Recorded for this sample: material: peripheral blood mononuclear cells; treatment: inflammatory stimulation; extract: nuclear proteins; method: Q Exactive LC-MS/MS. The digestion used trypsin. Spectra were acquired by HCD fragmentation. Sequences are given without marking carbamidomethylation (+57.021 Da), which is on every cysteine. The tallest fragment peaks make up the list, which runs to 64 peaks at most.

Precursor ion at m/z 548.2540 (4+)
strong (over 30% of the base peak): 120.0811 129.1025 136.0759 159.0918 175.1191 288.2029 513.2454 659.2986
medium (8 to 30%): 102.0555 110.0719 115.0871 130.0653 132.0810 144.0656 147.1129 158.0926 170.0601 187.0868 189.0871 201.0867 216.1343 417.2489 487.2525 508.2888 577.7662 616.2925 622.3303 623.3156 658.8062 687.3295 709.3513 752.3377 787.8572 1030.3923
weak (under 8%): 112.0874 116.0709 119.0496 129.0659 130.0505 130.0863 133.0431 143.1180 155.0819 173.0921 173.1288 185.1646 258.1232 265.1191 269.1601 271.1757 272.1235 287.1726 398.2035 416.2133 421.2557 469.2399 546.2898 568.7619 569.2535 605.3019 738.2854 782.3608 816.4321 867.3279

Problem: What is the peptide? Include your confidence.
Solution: SKAEAEAWYQ[Deamidated]CRYEELR
Est. probability: 99%
Alternative assignments: none found

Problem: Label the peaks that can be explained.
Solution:
175.12,y1
288.20,y2
417.25,y3
546.29,y4
709.35,y5
513.25,y7^2
577.77,y8^2
659.30,y9^2
752.34,y10^2
787.86,y11^2
216.13,b2
287.17,b3
416.21,b4
487.25,b5
616.29,b6
687.33,b7
158.09,y1-17
271.18,y2-17
568.76,y8-18^2
569.25,y8-17^2
269.16,b3-18
398.20,b4-18
469.24,b5-18
173.09,int AE-28
201.09,int AE
258.12,int AW
272.12,int AEA
102.06,imm E
112.09,imm R-17
133.04,imm C(cam)
136.08,imm Y
159.09,imm W

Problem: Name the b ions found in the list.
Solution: b2, b3, b4, b5, b6 and b7.